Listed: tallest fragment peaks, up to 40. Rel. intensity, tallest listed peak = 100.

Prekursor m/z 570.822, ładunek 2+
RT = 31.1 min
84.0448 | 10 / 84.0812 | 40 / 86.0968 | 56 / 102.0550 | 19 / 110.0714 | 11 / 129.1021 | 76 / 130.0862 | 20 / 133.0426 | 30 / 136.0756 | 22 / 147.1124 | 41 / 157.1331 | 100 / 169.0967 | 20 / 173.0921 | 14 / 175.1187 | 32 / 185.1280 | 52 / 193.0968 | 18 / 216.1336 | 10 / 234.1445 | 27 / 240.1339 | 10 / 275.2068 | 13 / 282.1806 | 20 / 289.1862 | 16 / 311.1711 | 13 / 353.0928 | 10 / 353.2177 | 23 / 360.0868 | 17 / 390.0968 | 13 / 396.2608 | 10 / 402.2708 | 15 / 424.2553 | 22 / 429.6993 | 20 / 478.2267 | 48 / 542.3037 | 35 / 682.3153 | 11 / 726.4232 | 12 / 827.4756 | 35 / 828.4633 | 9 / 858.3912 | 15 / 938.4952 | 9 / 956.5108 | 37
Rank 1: ALETNTHVKK (confidence 0.99)
Modifications: none; Molecular formula: C49H85N15O16; Calculated monoisotopic mass: 1139.6299 Da; Share of listed intensity explained: 53%; Measured neutral mass: 1139.629 Da; Order not shown by the fragments: A1-L2, N5-V8
Labelled peaks:
* 84.0448 = imm E-H2O
* 84.0812 = imm K-NH3
* 86.0968 = imm L/I
* 102.0550 = imm E
* 110.0714 = imm H
* 129.1021 = y1-H2O
* 130.0862 = y1-NH3
* 147.1124 = y1
* 157.1331 = a2
* 185.1280 = b2
* 275.2068 = y2
* 726.4232 = y6
* 827.4756 = y7
* 938.4952 = y8-H2O
* 956.5108 = y8

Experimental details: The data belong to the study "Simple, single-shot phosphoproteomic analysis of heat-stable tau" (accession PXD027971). The study's record names Macaca mulatta and Rattus norvegicus. Conditions of this sample: material: dorsolateral prefrontal cortex; time: 25.3 years of age; age group: aged; extract: heat-stable fraction, total lysate (unenriched). Proteolysis: trypsin. Instrument | Q Exactive.